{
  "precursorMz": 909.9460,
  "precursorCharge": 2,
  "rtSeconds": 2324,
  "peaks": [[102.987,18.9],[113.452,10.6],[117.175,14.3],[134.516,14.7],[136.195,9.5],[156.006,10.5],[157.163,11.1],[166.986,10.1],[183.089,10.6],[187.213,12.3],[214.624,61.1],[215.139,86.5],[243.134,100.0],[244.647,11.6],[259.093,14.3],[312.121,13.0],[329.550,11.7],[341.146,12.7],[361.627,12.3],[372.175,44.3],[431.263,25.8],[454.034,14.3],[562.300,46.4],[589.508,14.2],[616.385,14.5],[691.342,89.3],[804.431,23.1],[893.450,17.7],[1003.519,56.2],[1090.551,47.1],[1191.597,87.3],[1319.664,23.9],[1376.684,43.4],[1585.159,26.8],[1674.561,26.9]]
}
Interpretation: LEEAGGATSAQIEMNK[Acetyl]K (0.95)
Mods: acetylation on K16
Molecular formula: C75H127N21O29S
Measured neutral mass: 1817.877 Da
Residues whose order the peaks leave open: L1-E2, G6-A7, A10-Q11, N15-K17
Assigned peaks: 431.263 is y3, 562.300 is y4, 691.342 is y5, 804.431 is y6, 1003.519 is y8, 1090.551 is y9, 1191.597 is y10, 1319.664 is y12, 1376.684 is y13, 243.134 is b2, 372.175 is b3, 215.139 is a2, 259.093 is int(EE)

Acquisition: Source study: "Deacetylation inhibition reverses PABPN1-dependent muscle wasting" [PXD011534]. Sample: Mus musculus. Conditions of this sample: genotype: PABPN1 knockdown (shRNA); extract: acetyl-lysine peptide enrichment. Peptides were produced with trypsin as the protease. Instrument of acquisition: Q Exactive.